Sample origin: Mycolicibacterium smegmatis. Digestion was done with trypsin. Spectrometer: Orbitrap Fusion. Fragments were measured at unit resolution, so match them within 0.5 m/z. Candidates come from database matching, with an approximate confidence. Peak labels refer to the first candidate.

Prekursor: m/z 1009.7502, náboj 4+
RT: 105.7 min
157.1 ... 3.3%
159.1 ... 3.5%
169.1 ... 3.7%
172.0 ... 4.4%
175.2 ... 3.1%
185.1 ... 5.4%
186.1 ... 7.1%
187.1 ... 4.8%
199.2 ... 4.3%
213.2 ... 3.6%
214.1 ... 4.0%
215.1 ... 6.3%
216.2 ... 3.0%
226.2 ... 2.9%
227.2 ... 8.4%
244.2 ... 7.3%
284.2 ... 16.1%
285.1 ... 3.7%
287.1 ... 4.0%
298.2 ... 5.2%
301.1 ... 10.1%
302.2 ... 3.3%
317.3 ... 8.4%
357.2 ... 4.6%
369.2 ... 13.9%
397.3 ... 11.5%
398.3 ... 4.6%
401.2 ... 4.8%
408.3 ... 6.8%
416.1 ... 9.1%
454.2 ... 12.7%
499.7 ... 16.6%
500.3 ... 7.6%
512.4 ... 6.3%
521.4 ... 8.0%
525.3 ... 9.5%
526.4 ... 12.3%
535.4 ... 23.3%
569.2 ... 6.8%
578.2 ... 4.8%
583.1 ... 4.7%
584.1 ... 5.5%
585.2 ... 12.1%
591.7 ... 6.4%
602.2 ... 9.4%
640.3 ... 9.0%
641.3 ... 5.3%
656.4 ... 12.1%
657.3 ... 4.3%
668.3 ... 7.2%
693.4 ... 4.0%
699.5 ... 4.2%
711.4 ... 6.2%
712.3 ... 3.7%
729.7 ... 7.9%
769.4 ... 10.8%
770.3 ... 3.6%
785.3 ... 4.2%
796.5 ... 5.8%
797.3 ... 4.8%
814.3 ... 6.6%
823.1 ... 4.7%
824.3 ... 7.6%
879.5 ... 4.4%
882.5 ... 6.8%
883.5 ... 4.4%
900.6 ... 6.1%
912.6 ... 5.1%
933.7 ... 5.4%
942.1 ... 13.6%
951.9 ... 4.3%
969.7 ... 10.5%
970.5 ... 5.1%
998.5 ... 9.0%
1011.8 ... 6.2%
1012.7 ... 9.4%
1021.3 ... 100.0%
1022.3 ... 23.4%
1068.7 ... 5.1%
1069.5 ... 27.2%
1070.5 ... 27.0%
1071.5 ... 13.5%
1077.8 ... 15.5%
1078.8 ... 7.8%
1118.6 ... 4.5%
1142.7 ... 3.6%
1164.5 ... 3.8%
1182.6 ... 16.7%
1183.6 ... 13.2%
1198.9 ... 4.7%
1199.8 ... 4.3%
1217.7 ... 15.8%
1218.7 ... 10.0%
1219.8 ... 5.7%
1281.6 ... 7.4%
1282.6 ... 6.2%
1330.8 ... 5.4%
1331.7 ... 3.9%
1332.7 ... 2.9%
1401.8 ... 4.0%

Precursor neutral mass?
4034.972 Da. Working: subtract the proton mass 1.00728 from the m/z, then multiply by 4.

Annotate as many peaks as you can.
y3 (317.3); y4 (454.2); y5 (585.2); y6 (656.4); y8 (882.5); y9 (969.7); y11 (1217.7); y12 (1330.8); y13 (1401.8); y19²⁺ (1021.3); y20²⁺ (1077.8); b2 (214.1); b4 (408.3); b5 (521.4); b6 (668.3); b9²⁺ (499.7); b10 (1069.5); b10²⁺ (535.4); b11 (1182.6); b12 (1281.6); b18²⁺ (942.1); a2 (186.1); a6 (640.3); y7 or b7 (769.4); b9 or b19²⁺ (998.5); y6 M+1 (657.3); y9 M+1 (970.5); b11 M+1 (1183.6); y11 M+1 (1218.7); b12 M+1 (1282.6); y12 M+1 (1331.7)

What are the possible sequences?
NVGHLM(+15.99)TNDAIVDADGNEIPEGIQDALFTSLIAMHGLK
Posterior probability: 99%

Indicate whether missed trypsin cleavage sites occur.
The peptide contains none.

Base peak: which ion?
m/z 1021.3 is labelled y19²⁺, which refers to the last 19 residues (PEGIQDALFTSLIAMHGLK), charge 2+.

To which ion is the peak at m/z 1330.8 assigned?
That's y12 at m/z 1330.8, in other words the last 12 residues (LFTSLIAMHGLK), charge 1+.